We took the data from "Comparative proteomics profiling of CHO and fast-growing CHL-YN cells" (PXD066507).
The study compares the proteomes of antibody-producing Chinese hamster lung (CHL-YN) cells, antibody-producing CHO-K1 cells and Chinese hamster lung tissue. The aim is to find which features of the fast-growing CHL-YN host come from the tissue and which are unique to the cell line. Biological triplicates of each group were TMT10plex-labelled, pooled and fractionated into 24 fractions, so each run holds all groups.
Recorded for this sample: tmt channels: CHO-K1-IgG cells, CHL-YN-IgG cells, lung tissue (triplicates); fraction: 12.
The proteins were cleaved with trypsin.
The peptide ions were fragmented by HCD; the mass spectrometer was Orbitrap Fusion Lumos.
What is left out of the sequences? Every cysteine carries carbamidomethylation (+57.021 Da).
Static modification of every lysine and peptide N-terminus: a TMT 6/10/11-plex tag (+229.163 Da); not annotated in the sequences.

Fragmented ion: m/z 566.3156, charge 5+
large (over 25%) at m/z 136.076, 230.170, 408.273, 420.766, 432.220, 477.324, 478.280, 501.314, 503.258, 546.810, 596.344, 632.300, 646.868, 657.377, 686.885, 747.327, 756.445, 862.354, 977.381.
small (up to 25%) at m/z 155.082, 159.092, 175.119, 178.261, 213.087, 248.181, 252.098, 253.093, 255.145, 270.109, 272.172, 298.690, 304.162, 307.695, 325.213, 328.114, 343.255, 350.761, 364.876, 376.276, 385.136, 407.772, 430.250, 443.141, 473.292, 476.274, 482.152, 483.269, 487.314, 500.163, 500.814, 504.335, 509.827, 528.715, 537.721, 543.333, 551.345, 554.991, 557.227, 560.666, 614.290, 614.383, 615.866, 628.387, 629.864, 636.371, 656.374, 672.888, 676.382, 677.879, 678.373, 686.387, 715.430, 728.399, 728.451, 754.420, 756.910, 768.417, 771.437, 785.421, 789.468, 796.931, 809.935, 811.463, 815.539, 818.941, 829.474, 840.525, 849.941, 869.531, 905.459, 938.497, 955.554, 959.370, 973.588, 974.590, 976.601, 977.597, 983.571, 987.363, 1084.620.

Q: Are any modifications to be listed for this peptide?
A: No, nothing to report.

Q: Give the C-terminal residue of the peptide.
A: Arginine (R).

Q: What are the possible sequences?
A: LKDWQEGGYTVHDKPNPR
Probability correct: 99%

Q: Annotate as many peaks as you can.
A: immonium Y = 136.076, immonium W = 159.092, y1 = 175.119, cleaved tag = 230.170, internal-HD = 253.093, y2-NH3 = 255.145, y2 = 272.172, b1 = 343.255, b2(2+) = 350.761, y7(3+) = 364.876, b3(2+) = 408.273, y5(2+) = 420.766, internal-KD = 473.292, y6(2+) = 478.280, y4 = 483.269, b4(2+) = 501.314, y7(2+) = 546.810, y8(2+) = 596.344, b6(2+) = 629.864, y9(2+) = 646.868, b8-H2O(2+) = 677.879, b8-NH3(2+) = 678.373, b8(2+) = 686.885, y10(2+) = 728.399, y11(2+) = 756.910, b9(2+) = 768.417, y12(2+) = 785.421, b10-H2O(2+) = 809.935, b3 = 815.539, b10(2+) = 818.941, y5 = 840.525, y13(2+) = 849.941, y14-NH3(2+) = 905.459, y6 = 955.554